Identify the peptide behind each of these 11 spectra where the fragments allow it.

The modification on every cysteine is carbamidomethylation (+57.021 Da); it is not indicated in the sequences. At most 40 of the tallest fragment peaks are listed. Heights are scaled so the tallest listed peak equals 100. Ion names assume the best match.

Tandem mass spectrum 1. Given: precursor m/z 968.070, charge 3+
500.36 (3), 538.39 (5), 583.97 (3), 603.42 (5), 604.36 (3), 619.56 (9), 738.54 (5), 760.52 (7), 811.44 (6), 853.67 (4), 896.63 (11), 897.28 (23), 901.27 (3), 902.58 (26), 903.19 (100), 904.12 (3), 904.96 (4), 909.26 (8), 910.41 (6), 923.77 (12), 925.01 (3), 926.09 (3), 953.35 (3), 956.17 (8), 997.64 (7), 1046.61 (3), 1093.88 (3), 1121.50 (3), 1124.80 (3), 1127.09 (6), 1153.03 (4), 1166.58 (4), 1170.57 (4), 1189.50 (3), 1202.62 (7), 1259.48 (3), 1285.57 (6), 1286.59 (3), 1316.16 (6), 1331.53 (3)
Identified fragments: 538.39 [y4], 738.54 [y6], 1046.61 [y17 2+], 500.36 [b4], 811.44 [b7], 1170.57 [b10], 1285.57 [b11], 903.19 [b15 2+], 1166.58 [y10-H3PO4], 583.97 [y10-H3PO4 2+], 619.56 [y11-H3PO4 2+], 760.52 [y13-H3PO4 2+], 997.64 [y17-H3PO4 2+], 1153.03 [y20-H3PO4 2+], 1202.62 [b21-H3PO4 2+], 1286.59 [b11 M+1]
Sequences that fit:
1) RTLEPVDTEEDS[Phospho]DAS[Phospho]DEDSLHLLR (0.90)
2) RTLEPVDTEEDS[Phospho]DASDEDS[Phospho]LHLLR (0.05)
Too few site-determining ions to place the modification firmly.
Mods: phosphorylation on S12 and phosphorylation on S15 | Molecular formula: C112H182N32O54P2 | Share of listed intensity explained: 53% | Bonds covered: 7 of 23 | From protein: Periodic tryptophan protein 2 homolog (Pwp2, Q8BU03)

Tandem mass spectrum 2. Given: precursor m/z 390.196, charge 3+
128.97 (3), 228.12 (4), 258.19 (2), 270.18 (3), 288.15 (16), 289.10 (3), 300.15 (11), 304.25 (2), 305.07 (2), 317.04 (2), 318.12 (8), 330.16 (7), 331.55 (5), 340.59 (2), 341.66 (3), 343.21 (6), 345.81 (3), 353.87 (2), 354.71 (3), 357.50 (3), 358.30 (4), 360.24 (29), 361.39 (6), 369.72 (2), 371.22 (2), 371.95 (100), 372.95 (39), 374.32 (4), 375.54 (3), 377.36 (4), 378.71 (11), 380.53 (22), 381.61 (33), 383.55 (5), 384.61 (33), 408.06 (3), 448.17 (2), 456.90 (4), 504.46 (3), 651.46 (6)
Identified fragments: no assignments
Sequences that fit: unassigned

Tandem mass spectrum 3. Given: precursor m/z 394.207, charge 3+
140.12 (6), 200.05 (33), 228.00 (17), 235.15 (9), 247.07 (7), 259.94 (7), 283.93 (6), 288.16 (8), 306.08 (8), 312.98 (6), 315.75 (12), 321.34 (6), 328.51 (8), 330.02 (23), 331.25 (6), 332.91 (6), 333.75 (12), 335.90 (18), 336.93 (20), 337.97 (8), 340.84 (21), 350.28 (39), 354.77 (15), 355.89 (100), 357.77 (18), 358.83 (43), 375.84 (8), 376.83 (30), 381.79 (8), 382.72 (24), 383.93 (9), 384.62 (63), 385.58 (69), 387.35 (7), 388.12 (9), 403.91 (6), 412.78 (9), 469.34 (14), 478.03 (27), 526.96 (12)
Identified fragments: 306.08 [y5 2+], 526.96 [y9 2+], 469.34 [b4], 235.15 [b4 2+], 321.34 [b6 2+], 355.89 [b7-H3PO4 2+]
Sequences that fit:
1) KLARTAS[Phospho]PEK (0.95)
Mods: phosphorylation on S7 | Molecular formula: C47H86N15O18P | Share of listed intensity explained: 20% | Bonds covered: 4 of 9 | From protein: Voltage-dependent L-type calcium channel subunit alpha-1C (Cacna1c, Q01815)

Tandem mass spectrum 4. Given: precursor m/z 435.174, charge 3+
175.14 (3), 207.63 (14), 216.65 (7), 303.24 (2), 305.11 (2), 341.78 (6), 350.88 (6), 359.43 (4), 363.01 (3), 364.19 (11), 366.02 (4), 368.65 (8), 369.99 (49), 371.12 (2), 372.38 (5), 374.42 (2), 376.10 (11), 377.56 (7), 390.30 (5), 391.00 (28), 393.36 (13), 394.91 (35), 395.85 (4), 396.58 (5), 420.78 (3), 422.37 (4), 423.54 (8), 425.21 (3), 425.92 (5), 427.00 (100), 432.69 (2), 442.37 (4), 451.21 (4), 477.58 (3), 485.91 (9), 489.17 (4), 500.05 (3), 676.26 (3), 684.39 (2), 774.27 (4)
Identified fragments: 175.14 [y1], 303.24 [y2], 305.11 [b2], 489.17 [b4], 359.43 [y6-H3PO4 2+], 394.91 [y7-H3PO4 2+], 451.21 [y8-H3PO4 2+], 369.99 [b6-H2O 2+], 774.27 [b7-H3PO4]
Sequences that fit:
1) HS[Phospho]LAS[Phospho]TDEKR (0.60)
2) HS[Phospho]LAST[Phospho]DEKR (0.35)
Too few site-determining ions to place the modification firmly.
From protein: Prolow-density lipoprotein receptor-related protein 1 (Lrp1, Q91ZX7)

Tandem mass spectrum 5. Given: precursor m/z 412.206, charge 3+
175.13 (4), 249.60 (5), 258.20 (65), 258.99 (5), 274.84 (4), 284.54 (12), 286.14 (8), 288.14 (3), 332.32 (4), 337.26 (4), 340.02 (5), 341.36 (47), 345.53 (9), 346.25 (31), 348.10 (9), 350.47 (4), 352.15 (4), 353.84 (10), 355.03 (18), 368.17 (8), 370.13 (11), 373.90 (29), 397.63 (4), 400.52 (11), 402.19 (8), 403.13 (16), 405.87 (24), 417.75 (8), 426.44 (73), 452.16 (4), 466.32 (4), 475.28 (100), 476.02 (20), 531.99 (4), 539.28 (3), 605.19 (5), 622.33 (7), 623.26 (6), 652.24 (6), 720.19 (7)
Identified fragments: 175.13 [y1], 475.28 [y7 2+], 531.99 [y8 2+], 373.90 [y9 3+], 286.14 [b3], 539.28 [b5], 720.19 [b6], 341.36 [y9-H3PO4 3+], 622.33 [b6-H3PO4], 258.20 [a3 or y4 2+], 355.03 [y8 3+ or a4], 426.44 [y6 2+ or y7-H3PO4 2+]
Sequences that fit:
1) DGLPRT[Phospho]PSRR (0.90)
2) DGLPRTPS[Phospho]RR (0.05)
Too few site-determining ions to place the modification firmly.
Mods: phosphorylation on T6 | Molecular formula: C47H84N19O18P | Share of listed intensity explained: 60% | Bonds covered: 6 of 9 | From protein: Serine/arginine repetitive matrix protein 2 (Srrm2, Q8BTI8)

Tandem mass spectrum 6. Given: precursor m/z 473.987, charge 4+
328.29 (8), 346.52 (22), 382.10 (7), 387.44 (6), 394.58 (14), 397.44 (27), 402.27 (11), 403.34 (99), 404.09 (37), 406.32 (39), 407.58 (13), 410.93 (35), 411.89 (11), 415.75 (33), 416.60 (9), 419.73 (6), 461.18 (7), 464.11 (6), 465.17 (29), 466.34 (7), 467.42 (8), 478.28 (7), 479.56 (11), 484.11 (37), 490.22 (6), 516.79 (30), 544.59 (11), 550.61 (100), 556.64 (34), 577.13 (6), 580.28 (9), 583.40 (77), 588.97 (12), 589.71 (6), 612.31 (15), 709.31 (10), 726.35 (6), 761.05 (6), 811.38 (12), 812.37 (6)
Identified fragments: no assignments
Sequences that fit: no confident match

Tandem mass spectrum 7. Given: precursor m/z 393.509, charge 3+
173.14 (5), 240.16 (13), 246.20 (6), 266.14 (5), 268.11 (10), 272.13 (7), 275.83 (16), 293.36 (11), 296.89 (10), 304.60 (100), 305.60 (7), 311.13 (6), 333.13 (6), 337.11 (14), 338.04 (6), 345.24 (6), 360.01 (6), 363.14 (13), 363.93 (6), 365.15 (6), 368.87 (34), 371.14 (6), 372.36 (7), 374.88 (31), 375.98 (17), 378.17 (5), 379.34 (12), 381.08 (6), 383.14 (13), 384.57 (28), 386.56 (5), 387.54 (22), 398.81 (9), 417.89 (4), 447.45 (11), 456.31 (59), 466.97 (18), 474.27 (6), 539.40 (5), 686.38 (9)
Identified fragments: no assignments
Sequences that fit: unidentified

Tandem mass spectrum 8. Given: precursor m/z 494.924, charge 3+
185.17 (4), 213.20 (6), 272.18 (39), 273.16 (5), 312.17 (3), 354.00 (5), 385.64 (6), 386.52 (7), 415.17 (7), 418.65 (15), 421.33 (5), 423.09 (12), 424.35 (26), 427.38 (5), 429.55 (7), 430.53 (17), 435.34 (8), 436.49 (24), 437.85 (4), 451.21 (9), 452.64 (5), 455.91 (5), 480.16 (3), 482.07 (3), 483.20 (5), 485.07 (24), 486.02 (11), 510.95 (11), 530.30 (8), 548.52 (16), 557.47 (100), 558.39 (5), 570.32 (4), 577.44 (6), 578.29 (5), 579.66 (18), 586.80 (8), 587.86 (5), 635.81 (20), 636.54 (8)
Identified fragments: 272.18 [y2], 510.95 [y9 2+], 579.66 [y10 2+], 635.81 [y11 2+], 424.35 [y11 3+], 213.20 [b2], 530.30 [y10-H3PO4 2+], 586.80 [y11-H3PO4 2+], 557.47 [b11-H3PO4 2+], 185.17 [a2], 435.34 [a4]
Sequences that fit:
1) VLLHSPGRPSS[Phospho]PR (0.85)
2) VLLHS[Phospho]PGRPSSPR (0.10)
Too few site-determining ions to place the modification firmly.
Mods: phosphorylation on S11 | Molecular formula: C61H104N21O20P | Share of listed intensity explained: 51% | Bonds covered: 4 of 12 | From protein: PDZ and LIM domain protein 2 (Pdlim2, Q8R1G6)

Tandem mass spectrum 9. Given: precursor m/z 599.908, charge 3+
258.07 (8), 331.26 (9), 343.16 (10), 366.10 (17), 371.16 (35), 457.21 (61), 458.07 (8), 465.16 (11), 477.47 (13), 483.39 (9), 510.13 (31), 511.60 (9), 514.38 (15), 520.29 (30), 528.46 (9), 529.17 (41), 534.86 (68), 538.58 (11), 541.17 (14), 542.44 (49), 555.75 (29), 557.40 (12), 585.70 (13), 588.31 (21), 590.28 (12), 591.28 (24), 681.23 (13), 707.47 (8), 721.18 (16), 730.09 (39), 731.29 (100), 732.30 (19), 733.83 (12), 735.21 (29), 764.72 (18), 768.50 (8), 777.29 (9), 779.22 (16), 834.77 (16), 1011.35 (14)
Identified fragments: 457.21 [y3], 538.58 [y9 2+], 764.72 [y12 2+], 510.13 [y12 3+], 557.40 [y14 3+], 777.29 [b14-H3PO4 2+], 529.17 [b9 2+ or b10-H3PO4 2+], 458.07 [y3 M+1]
Sequences that fit:
1) QAAES[Phospho]RVM[Oxidation]SVDAET[Phospho]K (0.90)
Mods: phosphorylation on S5, oxidation on M8 and phosphorylation on T14 | Molecular formula: C65H114N20O33P2S | Share of listed intensity explained: 22% | Bonds covered: 4 of 14

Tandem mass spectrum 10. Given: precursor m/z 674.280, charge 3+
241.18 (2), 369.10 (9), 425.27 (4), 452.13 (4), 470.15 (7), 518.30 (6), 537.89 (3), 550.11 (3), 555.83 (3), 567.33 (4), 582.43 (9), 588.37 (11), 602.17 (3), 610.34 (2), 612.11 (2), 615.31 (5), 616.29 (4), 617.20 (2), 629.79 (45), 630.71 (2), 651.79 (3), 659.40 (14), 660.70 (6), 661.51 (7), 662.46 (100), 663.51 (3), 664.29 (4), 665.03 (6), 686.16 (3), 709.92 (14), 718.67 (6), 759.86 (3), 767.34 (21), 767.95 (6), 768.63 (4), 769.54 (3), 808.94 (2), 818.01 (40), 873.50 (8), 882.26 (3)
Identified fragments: 518.30 [y9 2+], 659.40 [y11 2+], 709.92 [y12 2+], 767.34 [y13 2+], 818.01 [y14 2+], 588.37 [y15 3+], 629.79 [b11 2+], 582.43 [y15-H2O 3+], 241.18 [b2-H2O], 369.10 [b3-H2O], 470.15 [b4-H2O], 537.89 [b10-H3PO4 2+]
Sequences that fit:
1) EEQTDTS[Phospho]DGESVTHHIR (0.90)
2) EEQTDTSDGES[Phospho]VTHHIR (0.05)
Too few site-determining ions to place the modification firmly.
Mods: phosphorylation on S7 | Molecular formula: C77H122N25O37P | Share of listed intensity explained: 47% | Bonds covered: 7 of 16 | From protein: Guanine nucleotide-binding protein-like 1 (Gnl1, P36916)

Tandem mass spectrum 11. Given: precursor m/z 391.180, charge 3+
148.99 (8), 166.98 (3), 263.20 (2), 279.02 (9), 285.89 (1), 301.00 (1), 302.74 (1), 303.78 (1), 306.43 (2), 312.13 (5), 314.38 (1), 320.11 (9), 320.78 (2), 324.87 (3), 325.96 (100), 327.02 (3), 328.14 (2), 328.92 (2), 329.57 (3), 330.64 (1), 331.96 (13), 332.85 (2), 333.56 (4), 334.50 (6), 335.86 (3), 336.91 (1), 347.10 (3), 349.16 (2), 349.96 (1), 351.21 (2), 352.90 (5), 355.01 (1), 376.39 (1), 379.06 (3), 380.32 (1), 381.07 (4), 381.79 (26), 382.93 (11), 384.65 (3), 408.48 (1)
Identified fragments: 325.96 [y5 2+]
Sequences that fit:
1) RTPS[Phospho]PSYQR (0.50)
2) RT[Phospho]PSPSYQR (0.15)
Too few site-determining ions to place the modification firmly.

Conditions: Organism of origin: Mus musculus. Reduction/alkylation, Lys-C and trypsin digestion, C18 desalting, TiO2 phosphopeptide enrichment, LC-MS/MS on LTQ Orbitrap Elite. The measurements were made on LTQ Orbitrap Elite. Expect fragment mass errors of up to 0.5 m/z.